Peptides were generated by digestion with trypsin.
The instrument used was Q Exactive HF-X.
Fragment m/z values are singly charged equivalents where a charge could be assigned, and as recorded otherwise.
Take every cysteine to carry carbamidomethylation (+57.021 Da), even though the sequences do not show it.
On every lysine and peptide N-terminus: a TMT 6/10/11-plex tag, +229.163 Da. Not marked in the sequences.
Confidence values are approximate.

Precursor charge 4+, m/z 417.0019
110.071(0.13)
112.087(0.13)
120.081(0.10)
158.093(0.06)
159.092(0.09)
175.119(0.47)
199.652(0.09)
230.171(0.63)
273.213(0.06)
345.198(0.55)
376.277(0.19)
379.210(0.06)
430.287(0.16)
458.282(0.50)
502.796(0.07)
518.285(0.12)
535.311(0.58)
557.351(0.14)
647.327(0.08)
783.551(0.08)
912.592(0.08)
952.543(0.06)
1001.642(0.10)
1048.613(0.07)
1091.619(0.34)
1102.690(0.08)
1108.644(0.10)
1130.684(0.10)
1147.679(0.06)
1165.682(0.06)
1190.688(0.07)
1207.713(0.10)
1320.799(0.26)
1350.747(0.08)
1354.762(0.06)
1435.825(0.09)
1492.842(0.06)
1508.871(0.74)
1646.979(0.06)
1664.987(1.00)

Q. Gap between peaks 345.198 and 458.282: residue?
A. It works out to 113.084, which fits leucine or isoleucine (L/I) (residue mass 113.084).

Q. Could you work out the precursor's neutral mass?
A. 1663.978 Da, i.e. (m/z − 1.00728) × 4.

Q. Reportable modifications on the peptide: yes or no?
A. No, there is none to report.

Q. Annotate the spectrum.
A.
1664.987 → precursor+
230.171 → whole tag
535.311 → y4+
345.198 → b1+
458.282 → b2+
175.119 → y1+
1091.619 → y7-NH3+
1320.799 → y9+
430.287 → a2+
557.351 → b3+
112.087 → imm. R-NH3
518.285 → y4-NH3+
1001.642 → b5+
120.081 → imm. F
1207.713 → y8+
1108.644 → y7+
1130.684 → b6+
647.327 → y5-NH3+
1102.690 → a6+
1190.688 → y8-NH3+
502.796 → y6-NH3++
158.093 → y1-NH3+

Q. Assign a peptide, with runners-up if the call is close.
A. DLVSKEGFRR
Probability: 99%

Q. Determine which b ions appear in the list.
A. b1, b2, b3, b5 and b6.

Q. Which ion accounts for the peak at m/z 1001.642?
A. You are looking at b5+ at m/z 1001.642, which corresponds to the first 5 residues (DLVSK), charge 1+.

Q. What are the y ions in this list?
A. y1, y4, y7, y8 and y9.

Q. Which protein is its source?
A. Galactokinase (GALK1, P51570), residues 268 to 277.